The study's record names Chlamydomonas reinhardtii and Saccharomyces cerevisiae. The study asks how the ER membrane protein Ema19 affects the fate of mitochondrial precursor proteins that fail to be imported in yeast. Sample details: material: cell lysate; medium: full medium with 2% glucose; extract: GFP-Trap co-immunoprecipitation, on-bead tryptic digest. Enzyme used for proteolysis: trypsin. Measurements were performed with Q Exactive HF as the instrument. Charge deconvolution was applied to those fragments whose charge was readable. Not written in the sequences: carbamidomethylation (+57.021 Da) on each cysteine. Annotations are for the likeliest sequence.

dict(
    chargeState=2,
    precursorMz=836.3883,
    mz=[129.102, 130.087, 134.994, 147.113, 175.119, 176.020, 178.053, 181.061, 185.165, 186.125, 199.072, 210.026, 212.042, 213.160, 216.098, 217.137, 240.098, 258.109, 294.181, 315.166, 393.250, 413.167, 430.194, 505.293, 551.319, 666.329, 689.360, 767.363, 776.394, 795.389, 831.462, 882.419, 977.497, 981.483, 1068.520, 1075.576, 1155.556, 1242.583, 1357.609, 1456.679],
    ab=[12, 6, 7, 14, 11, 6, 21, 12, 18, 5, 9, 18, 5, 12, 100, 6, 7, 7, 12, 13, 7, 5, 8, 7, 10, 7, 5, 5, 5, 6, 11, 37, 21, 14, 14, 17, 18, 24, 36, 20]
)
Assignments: 147.113: y1; 294.181: y2; 393.250: y3; 551.319: y5; 795.389: y7; 882.419: y8; 981.483: y9; 1068.520: y10; 1155.556: y11; 1242.583: y12; 1357.609: y13; 1456.679: y14; 216.098: b2; 315.166: b3; 430.194: b4; 129.102: y1-H2O; 130.087: y1-NH3; 199.072: b2-NH3; 413.167: b4-NH3
Potential peptides:
1. SQVDSSSVSEDSAVFK	0.99
Monoisotopic mass: 1670.7635 Da; Precursor mass error: -0.9 ppm; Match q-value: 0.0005; From protein: Fatty acid synthase subunit beta (FAS1, P07149); Residues: 1113-1128; Residues the ladder does not order: S1-Q2, E10-D11, S12-A13